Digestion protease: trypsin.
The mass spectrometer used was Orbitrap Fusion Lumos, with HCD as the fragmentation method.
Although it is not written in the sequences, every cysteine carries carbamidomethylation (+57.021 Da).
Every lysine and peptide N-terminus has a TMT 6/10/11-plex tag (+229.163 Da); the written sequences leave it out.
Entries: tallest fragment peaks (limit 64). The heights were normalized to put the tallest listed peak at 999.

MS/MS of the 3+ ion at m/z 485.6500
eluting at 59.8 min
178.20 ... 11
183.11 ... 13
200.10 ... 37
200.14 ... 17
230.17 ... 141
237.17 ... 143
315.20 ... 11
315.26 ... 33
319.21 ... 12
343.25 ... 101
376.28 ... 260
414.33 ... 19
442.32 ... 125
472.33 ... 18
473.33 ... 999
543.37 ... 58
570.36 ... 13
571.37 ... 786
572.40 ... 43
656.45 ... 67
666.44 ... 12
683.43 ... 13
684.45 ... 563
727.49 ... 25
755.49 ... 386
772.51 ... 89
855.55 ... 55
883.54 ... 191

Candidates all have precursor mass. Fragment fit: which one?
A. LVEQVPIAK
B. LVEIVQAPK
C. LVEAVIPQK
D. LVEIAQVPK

Answer: D
The counts of b and y ions that match are 4 for A, 7 for B, 4 for C and 10 for D.

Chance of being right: 99%
Fragment matches:
y2	473.33
b3	571.37
b4	684.45
b5	755.49
y1	376.28
b6	883.54
y2++	237.17
tag ion	230.17
b2	442.32
b1	343.25
a4	656.45
a3	543.37
a6	855.55
y3	572.40
internal AQ	200.10
a1	315.26
a5	727.49
a2	414.33
y4-NH3	683.43
b4-H2O	666.44